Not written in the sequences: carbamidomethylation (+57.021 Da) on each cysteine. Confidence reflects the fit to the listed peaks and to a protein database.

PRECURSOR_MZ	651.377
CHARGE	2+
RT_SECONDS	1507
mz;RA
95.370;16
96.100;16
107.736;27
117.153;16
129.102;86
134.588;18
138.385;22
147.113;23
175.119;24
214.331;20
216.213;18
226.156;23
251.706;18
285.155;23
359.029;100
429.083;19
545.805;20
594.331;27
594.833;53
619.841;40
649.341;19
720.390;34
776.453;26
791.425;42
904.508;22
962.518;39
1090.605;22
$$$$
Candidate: GLNLIAAHSHIR - 0.95
PTMs: none
Elemental formula: C57H96N20O15
Theoretical neutral mass: 1300.7364 Da
Intensity explained: 18%
Bonds covered: 5 of 11
Protein's organism: Aspergillus brasiliensis
Observed mass: 1300.739 Da
Fragment assignments: 175.12 y_1 +R, 720.39 y_6, 791.43 y_7 +A, 904.51 y_8 +I, 285.16 b_3 +GLN

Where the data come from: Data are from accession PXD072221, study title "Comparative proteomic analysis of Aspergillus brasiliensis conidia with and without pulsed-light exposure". The origin of the sample is Aspergillus brasiliensis CBS 101740. Recorded for this sample: strain: CBS 101740; material: conidia; treatment: pulsed light; dose: 1.24 J/cm2. Digestion protease: trypsin. Data were collected on Q Exactive HF.